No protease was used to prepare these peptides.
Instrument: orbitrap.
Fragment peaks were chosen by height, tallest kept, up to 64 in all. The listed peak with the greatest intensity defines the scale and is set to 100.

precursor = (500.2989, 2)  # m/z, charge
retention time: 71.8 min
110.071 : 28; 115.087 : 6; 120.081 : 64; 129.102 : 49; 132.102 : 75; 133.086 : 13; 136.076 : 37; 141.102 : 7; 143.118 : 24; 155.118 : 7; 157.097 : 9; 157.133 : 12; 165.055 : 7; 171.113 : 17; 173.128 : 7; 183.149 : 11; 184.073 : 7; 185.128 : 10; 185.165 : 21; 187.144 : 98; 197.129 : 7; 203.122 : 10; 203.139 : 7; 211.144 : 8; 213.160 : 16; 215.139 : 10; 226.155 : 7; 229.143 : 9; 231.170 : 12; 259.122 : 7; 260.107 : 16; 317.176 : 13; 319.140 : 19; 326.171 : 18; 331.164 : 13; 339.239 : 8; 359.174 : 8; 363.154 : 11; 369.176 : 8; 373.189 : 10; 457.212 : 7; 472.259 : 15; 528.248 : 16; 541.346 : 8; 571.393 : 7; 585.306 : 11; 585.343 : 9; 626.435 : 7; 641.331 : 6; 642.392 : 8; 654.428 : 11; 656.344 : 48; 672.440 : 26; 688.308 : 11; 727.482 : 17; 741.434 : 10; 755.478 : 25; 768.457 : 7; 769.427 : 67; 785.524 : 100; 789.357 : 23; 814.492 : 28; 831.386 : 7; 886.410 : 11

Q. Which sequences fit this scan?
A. KPLDMALVL (0.99)

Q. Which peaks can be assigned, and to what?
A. y(1) (132.102), b(7) (769.427), b(6) (656.344), y(2)-H2O (213.160), y(2) (231.170), b(5) (585.306), a(7) (741.434), b(3) (339.239), b(2) (226.155)

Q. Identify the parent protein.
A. Protein patched homolog 1 (PTCH1, Q13635), residues 315 to 323.

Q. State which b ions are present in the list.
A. b2, b3, b5, b6 and b7.